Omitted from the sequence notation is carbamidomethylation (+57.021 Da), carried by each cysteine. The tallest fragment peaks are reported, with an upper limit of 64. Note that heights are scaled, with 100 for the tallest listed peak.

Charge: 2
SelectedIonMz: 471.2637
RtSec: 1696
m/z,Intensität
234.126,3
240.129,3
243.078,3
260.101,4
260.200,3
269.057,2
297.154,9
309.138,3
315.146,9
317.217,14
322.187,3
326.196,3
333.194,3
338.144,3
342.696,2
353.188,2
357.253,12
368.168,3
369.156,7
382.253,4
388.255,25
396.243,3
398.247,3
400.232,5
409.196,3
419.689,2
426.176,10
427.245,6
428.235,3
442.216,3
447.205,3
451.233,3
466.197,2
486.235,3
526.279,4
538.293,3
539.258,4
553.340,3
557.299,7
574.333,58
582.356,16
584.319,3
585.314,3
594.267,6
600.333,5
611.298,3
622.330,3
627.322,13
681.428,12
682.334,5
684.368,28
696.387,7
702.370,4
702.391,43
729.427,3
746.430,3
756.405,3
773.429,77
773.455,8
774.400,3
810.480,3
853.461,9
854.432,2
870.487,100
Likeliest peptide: APAQWAGLK - very strong
PTMs: none
Chemical formula: C44H68N12O11
Calculated mass: 940.5131 Da
Mass error: -0.2 ppm
Bonds covered: 7 of 8
Taxon: Caulobacter vibrioides
Observed mass: 940.513 Da
Residues the ladder does not order: L8-K9
Labelled peaks:
| m/z | ion |
|---|---|
| 870.487 | y8+ |
| 773.429 | y7+ |
| 574.333 | y5+ |
| 702.391 | y6+ |
| 388.255 | y4+ |
| 317.217 | y3+ |
| 853.461 | y8-NH3+ |
| 315.146 | internal-QW |
| 297.154 | internal-PAQ |
| 557.299 | y5-NH3+ |
| 682.334 | b7+ |
| 756.405 | y7-NH3+ |
| 260.200 | y2+ |

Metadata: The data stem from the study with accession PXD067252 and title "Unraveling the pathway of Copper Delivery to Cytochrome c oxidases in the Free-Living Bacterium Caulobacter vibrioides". Source organism: Caulobacter vibrioides NA1000. The sample: strain: NA1000; material: whole cells. Digestion of the proteins employed trypsin. The measurements were made on timsTOF Pro.